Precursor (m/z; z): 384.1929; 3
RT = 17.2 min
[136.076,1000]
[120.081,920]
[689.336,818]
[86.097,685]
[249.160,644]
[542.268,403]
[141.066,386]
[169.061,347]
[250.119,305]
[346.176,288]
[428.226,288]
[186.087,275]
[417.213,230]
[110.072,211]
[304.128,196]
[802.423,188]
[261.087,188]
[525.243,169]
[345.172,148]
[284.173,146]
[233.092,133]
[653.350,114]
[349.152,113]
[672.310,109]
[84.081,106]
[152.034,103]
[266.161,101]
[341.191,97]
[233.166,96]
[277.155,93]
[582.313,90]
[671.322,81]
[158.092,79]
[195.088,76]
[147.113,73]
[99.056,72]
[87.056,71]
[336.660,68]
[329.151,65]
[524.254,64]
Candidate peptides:
  ANYIFNSGHK - 99%
Error: +0.1 ppm; Matched intensity: 77%; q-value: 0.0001; Precursor neutral mass: 1149.557 Da; Order not fixed by the main ion series: A1-N2
Fragment matches: 84.08 -> imm. K-NH3, 86.10 -> imm. L/I, 87.06 -> imm. N, 110.07 -> imm. H, 120.08 -> imm. F, 136.08 -> imm. Y, 147.11 -> y1, 158.09 -> a2, 169.06 -> b2-NH3, 186.09 -> b2, 195.09 -> internal GH, 249.16 -> internal YI-CO, 266.16 -> y2-H2O, 277.16 -> internal YI, 284.17 -> y2, 336.66 -> y6-NH3^2, 341.19 -> y3, 345.17 -> y6^2, 349.15 -> b3, 428.23 -> y4, 524.25 -> y5-H2O, 525.24 -> y5-NH3, 542.27 -> y5, 671.32 -> y6-H2O, 672.31 -> y6-NH3, 689.34 -> y6, 802.42 -> y7

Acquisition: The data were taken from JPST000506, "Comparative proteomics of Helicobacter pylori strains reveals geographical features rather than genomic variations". Recorded for this sample: organism: Helicobacter pylori. Enzyme used for proteolysis: trypsin.